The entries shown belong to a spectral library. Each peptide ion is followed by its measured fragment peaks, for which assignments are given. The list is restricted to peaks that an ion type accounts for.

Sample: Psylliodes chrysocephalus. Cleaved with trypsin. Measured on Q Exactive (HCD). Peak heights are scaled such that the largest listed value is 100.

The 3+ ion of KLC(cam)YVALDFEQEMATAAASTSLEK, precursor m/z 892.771
[1496.693 19] = b12+;
[1367.656 13] = b11+;
[1239.609 31] = b10+;
[1180.583 34] = y12+;
[1110.567 26] = b9+;
[1049.545 61] = y11+;
[1031.532 16] = y11-H2O+;
[978.509 78] = y10+;
[963.497 43] = b8+;
[877.466 62] = y9+;
[848.473 38] = b7+;
[806.425 90] = y8+;
[748.858 42] = b12++;
[735.388 100] = b6+;
[664.352 85] = b5+;
[577.319 19] = y5+;
[476.273 23] = y4+;
[230.113 23] = int. AAS
Reliability: high